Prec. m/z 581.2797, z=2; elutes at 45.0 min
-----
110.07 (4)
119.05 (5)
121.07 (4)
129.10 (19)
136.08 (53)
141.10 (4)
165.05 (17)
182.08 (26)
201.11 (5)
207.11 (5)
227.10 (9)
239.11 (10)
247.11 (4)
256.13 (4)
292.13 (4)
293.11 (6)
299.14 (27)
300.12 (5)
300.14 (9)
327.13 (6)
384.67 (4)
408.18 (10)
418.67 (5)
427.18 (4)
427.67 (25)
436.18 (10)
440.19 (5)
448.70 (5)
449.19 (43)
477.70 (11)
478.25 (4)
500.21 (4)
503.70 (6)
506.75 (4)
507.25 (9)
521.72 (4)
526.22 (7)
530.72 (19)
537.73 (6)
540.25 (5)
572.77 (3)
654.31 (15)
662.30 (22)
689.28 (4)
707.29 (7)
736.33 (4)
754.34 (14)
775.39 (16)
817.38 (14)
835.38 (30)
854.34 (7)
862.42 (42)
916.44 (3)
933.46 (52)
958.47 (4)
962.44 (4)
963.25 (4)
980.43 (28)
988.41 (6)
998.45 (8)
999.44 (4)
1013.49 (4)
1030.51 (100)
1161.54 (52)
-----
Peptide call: MPASLGRMNQG
Posterior probability: 0.99
PTMs: none
Chemical formula: C46H80N16O15S2
Explained intensity: 32%
Backbone bonds with an ion: 6 of 10
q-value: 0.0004
Protein: Matrin-3 (MATR3, P43243)
Residues: 38-48
Observed mass: 1160.545 Da
Order not shown by the fragments: G6-N9, Q10-G11
Labelled peaks: 662.30 -> y6; 775.39 -> y7; 862.42 -> y8; 933.46 -> y9; 1030.51 -> y10; 300.14 -> b3; 958.47 -> b9; 916.44 -> y9-NH3; 1013.49 -> y10-NH3; 506.75 -> y10-H2O++; 507.25 -> y10-NH3++; 201.11 -> a2; 256.13 -> PAS internal

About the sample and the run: This one is from Homo sapiens. Sample details: material: primary tumor tissue (colon); clinical group: colorectal adenocarcinoma; extract: HLA class I peptides (W6/32 immunoprecipitation). Which protease was used? None; the peptides were measured undigested. The mass spectrometer used for acquisition was Orbitrap Ascend.